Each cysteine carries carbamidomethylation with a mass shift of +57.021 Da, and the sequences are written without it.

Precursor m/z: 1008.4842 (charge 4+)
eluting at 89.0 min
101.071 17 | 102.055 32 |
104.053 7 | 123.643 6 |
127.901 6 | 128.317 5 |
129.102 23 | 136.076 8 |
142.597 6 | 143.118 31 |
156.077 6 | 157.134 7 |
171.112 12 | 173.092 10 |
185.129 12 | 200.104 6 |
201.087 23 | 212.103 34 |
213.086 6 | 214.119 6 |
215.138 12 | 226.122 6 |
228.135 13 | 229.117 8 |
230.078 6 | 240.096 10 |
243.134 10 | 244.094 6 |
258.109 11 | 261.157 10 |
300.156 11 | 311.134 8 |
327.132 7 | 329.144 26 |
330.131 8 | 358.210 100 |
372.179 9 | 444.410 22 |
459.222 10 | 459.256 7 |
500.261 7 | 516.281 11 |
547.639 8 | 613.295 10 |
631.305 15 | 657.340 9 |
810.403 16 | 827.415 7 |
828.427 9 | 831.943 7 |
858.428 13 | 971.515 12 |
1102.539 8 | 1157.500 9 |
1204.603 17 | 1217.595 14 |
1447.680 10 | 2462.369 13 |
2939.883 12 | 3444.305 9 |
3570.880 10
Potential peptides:
#1 AVDNVNTIIAEELEGM[Oxidation]DALEQAEIDQTMLNLDGTPNK [more likely than not]
#2 AVDNVNTIIAEELEGMDALEQAEIDQTM[Oxidation]LNLDGTPNK [less likely]
These differ only in where the modification sits.
Protein: Enolase (eno, A0AA87NK67); Protein positions: 67-103; Neutral mass: 4029.908 Da
Annotated peaks under the best match:
y2 +NK	261.157
y3 +P	358.210
y4 +T	459.256
y5 +G	516.281
y6 +D	631.305
y8 +NL	858.428
y9 +L	971.515
y10 +M	1102.539
b2 +AV	171.112
b6	613.295
b8 +TI	827.415
y1-H2O	129.102
y12-H2O²⁺	657.340
b8-NH3	810.403
a2	143.118
int(LEG)	300.156
int(VDN)	329.144
int(AEE)	330.131
int(EEL)	372.179
immonium Q	101.071
immonium E	102.055
immonium M	104.053

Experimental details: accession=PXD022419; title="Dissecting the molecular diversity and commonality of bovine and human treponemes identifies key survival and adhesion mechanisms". Protease used: trypsin. Instrument used: Q Exactive.